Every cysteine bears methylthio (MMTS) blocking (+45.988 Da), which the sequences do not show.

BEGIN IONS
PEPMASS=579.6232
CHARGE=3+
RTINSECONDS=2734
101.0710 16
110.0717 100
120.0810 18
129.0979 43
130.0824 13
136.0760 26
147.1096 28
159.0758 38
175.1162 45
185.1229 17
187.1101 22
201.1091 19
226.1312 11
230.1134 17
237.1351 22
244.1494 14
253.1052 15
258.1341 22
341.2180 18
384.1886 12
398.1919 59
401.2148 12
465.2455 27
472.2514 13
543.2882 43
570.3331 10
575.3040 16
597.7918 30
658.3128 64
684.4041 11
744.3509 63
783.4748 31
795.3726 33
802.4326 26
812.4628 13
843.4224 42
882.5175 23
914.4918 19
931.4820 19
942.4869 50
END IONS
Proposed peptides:
1. TLREEDVVHDAAPER | near certain
Modifications: none; Elemental formula: C72H117N23O27; Mass error: -0.7 ppm; Bonds covered: 8 of 14; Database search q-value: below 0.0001; From protein: Spectrin beta chain (SPTB, A0A8V0ZJ21); Location: 2074-2088; Observed mass: 1735.848 Da
Fragment annotation:
* 175.12 = y1
* 401.21 = y3
* 201.11 = y3²⁺
* 472.25 = y4
* 543.29 = y5
* 658.31 = y6
* 795.37 = y7
* 398.19 = y7²⁺
* 744.35 = b6
* 843.42 = b7
* 942.49 = b8
* 597.79 = b10²⁺
* 384.19 = y3-NH3
* 914.49 = a8
* 237.14 = int. VH
* 110.07 = H immonium

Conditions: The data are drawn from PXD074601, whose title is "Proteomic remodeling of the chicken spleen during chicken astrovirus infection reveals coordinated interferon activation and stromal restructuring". In terms of species, the sample is from Gallus gallus. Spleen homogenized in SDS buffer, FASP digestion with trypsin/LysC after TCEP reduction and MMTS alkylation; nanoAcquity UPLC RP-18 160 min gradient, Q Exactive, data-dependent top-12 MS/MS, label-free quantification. The sample: strain: specific-pathogen-free White Leghorn; material: spleen; time: 4 days post-infection. Digestion of the proteins employed trypsin. Spectrometer: Q Exactive.